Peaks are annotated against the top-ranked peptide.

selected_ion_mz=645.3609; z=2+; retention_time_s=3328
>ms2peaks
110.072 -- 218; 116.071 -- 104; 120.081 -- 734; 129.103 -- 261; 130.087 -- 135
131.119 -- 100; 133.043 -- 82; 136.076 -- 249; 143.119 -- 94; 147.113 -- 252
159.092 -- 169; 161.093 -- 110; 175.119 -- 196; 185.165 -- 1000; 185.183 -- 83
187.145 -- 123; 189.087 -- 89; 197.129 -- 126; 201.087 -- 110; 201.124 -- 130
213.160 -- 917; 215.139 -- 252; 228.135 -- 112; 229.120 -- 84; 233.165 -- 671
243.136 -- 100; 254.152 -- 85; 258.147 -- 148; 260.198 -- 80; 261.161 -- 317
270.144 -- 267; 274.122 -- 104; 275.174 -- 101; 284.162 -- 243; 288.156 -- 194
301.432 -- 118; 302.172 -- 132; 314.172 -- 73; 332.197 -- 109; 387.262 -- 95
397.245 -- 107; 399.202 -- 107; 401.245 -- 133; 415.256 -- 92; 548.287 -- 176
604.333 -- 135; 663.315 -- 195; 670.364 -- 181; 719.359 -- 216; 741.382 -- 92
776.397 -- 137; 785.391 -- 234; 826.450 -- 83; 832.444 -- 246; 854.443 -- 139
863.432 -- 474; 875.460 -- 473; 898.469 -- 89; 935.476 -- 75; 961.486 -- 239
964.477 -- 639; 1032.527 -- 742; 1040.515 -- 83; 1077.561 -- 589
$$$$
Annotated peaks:
  147.11 y1
  275.17 y2
  548.29 y4
  663.32 y5
  776.40 y6
  863.43 y7
  964.48 y8
  1077.56 y9
  213.16 b2
  129.10 y1-H2O
  130.09 y1-NH3
  258.15 y2-NH3
  185.17 a2
  284.16 int. ITS-H2O
  302.17 int. ITS
  415.26 int. ITSL
  133.04 C(cam) immonium
ID: IVITSLDC[Carbamidomethyl]LQK (firm)
Precursor neutral mass: 1288.707 Da

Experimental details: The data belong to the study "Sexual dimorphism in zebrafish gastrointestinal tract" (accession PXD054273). Organism of origin: Danio rerio. For digestion, trypsin was used. Acquisition details: instrument Q Exactive HF, fragmentation HCD.